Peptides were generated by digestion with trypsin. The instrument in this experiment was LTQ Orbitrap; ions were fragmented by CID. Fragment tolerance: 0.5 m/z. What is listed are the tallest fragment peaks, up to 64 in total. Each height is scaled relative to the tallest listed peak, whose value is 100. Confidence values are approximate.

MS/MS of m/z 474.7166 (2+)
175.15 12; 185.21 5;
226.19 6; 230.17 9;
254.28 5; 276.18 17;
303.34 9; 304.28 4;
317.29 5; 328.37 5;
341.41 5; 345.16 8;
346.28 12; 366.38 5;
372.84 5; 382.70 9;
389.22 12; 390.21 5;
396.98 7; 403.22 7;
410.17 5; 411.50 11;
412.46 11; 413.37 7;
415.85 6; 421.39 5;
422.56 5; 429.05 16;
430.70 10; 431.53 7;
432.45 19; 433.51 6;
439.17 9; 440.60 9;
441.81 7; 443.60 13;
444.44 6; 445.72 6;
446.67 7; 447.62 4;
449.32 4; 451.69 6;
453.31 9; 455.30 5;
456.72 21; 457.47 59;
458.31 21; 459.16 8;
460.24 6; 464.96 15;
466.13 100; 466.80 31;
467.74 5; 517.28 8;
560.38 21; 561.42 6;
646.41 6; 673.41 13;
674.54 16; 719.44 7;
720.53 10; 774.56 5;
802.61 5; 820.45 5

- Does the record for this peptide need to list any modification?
  Yes. Reportable: carbamidomethylation on C1.

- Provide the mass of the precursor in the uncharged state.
  M = (m/z − 1.00728) × 2 = 947.419 Da.

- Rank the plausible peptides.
  C(+57.02)DLQEQR, probability 0.95

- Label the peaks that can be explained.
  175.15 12 [y(1)]; 185.21 5 [?];
226.19 6 [?]; 230.17 9 [?];
254.28 5 [?]; 276.18 17 [b(2)];
303.34 9 [y(2)]; 304.28 4 [?];
317.29 5 [?]; 328.37 5 [?];
341.41 5 [?]; 345.16 8 [?];
346.28 12 [?]; 366.38 5 [?];
372.84 5 [?]; 382.70 9 [?];
389.22 12 [b(3)]; 390.21 5 [?];
396.98 7 [?]; 403.22 7 [?];
410.17 5 [?]; 411.50 11 [?];
412.46 11 [?]; 413.37 7 [?];
415.85 6 [?]; 421.39 5 [?];
422.56 5 [?]; 429.05 16 [?];
430.70 10 [?]; 431.53 7 [?];
432.45 19 [y(3)]; 433.51 6 [y(3) iso1];
439.17 9 [?]; 440.60 9 [?];
441.81 7 [?]; 443.60 13 [?];
444.44 6 [?]; 445.72 6 [?];
446.67 7 [?]; 447.62 4 [?];
449.32 4 [?]; 451.69 6 [?];
453.31 9 [?]; 455.30 5 [?];
456.72 21 [?]; 457.47 59 [?];
458.31 21 [?]; 459.16 8 [?];
460.24 6 [?]; 464.96 15 [?];
466.13 100 [precursor-H2O(2+)]; 466.80 31 [?];
467.74 5 [?]; 517.28 8 [b(4)];
560.38 21 [y(4)]; 561.42 6 [y(4) iso1];
646.41 6 [b(5)]; 673.41 13 [y(5)];
674.54 16 [?]; 719.44 7 [?];
720.53 10 [?]; 774.56 5 [?];
802.61 5 [?]; 820.45 5 [?]